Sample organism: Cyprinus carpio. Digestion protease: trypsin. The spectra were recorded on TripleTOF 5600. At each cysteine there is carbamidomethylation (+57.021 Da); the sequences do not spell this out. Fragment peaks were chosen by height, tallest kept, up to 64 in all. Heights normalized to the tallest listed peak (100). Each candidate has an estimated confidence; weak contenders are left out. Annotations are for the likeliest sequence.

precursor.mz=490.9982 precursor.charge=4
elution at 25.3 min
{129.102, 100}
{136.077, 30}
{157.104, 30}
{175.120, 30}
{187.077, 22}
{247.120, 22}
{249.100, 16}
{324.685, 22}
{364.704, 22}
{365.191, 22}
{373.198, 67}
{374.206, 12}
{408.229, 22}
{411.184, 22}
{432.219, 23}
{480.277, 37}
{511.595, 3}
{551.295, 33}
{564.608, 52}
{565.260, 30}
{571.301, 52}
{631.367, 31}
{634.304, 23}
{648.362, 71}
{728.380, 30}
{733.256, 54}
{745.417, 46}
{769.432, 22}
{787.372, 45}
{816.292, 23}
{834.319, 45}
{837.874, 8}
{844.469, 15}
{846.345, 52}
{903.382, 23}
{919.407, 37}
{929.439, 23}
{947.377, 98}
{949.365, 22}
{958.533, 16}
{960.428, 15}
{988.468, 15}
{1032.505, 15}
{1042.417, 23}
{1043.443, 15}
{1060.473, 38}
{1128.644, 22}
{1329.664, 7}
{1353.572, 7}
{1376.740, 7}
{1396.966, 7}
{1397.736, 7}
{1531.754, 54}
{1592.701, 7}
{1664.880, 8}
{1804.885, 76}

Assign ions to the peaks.
mz,ion
129.102,a2
136.077,imm(Y)
175.120,y1
324.685,y5++
364.704,y6-NH3++
480.277,y8++
564.608,y14+++
571.301,internal-PPGYR
648.362,y5
728.380,y6-NH3
745.417,y6
1531.754,y13
1804.885,y15

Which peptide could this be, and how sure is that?
GVICGERDDTLPPGYRR
Confidence: confident

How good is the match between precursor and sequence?
From the calculated m/z, 490.9969, an error of +2.6 ppm follows.

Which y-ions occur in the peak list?
y1, y5, y6, y8, y13, y14 and y15.

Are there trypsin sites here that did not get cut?
The chain stayed uncut after R7 and R16, which makes 2.